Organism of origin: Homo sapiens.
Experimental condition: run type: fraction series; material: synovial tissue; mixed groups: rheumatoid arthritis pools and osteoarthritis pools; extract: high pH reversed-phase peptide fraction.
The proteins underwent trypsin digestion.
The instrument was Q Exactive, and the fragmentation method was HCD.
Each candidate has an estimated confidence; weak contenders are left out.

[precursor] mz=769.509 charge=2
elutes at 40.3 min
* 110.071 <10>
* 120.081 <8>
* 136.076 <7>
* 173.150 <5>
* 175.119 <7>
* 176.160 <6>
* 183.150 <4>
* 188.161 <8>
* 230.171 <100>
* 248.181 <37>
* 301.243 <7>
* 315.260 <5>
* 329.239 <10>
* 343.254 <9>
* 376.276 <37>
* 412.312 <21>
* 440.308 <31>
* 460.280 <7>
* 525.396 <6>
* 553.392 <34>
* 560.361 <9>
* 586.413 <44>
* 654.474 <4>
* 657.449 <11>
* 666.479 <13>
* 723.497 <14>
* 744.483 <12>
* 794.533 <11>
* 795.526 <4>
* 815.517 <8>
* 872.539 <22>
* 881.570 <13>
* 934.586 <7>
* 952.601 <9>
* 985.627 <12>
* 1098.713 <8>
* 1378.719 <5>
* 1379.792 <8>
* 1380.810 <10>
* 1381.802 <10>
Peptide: (+229.16)-PILLGASAPLK(+229.16)
Assignment confidence: 99%
Alternatives: none in contention
Mods: a TMT 6/10/11-plex tag on the N-terminus and a TMT 6/10/11-plex tag on K11 | Matched intensity: 70% | Backbone bonds with an ion: 8 of 10 | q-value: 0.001 | Source protein: von Willebrand factor A domain-containing protein 5A (VWA5A, O00534) | Precursor neutral mass: 1537.003 Da | Order taken from the database: P1-I2, P9-L10
Peaks accounted for: [(230.17, "cleaved tag"), (376.28, "y(1)"), (412.31, "a(2)"), (440.31, "b(2)"), (525.40, "a(3)"), (553.39, "b(3)"), (586.41, "y(3)"), (657.45, "y(4)"), (666.48, "b(4)"), (723.50, "b(5)"), (744.48, "y(5)"), (794.53, "b(6)"), (815.52, "y(6)"), (872.54, "y(7)"), (881.57, "b(7)"), (934.59, "b(8)-H2O"), (952.60, "b(8)"), (985.63, "y(8)"), (1098.71, "y(9)")]